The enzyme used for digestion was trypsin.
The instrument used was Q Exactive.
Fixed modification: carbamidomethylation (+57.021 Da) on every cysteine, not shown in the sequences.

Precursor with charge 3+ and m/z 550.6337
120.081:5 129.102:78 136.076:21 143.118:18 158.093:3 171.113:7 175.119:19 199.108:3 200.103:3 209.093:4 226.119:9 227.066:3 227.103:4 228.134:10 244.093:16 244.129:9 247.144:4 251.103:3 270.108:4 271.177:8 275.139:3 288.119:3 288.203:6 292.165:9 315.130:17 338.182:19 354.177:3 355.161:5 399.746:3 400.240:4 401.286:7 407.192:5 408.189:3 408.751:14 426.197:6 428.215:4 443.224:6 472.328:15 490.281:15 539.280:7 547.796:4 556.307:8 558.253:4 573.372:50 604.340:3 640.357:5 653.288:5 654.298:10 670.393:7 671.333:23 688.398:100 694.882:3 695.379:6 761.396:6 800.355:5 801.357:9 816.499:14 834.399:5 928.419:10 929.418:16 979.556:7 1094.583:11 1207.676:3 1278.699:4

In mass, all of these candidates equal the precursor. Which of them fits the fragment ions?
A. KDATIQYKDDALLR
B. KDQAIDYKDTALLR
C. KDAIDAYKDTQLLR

B, sequence KDQAIDYKDTALLR.

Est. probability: 99%
Peak assignments: 688.398 [y6] | 573.372 [y5] | 671.333 [b6] | 136.076 [immonium Y] | 175.119 [y1] | 315.130 [int. DQA] | 244.093 [int. DQ] | 472.328 [y4] | 490.281 [y8^2] | 816.499 [y7] | 408.751 [y7^2] | 1094.583 [y9] | 292.165 [int. YK] | 244.129 [b2] | 226.119 [b2-18] | 271.177 [y2-17] | 556.307 [b5] | 401.286 [y3] | 979.556 [y8] | 670.393 [y6-18] | 426.197 [b4-17] | 761.396 [y13^2] | 288.203 [y2] | 695.379 [y12-17^2] | 443.224 [b4] | 407.192 [int. DYK] | 834.399 [b7] | 355.161 [b3-17] | 400.240 [y7-17^2] | 227.103 [b2-17] | 428.215 [int. DQAI] | 547.796 [y9^2] | 270.108 [int. DTA-18] | 1278.699 [y11] | 288.119 [int. DTA] | 354.177 [b3-18] | 1207.676 [y10] | 408.189 [int. DYK isotope] | 200.103 [int. QA] | 604.340 [y10^2] | 694.882 [y12-18^2] | 399.746 [y7-18^2] | 158.093 [y1-17]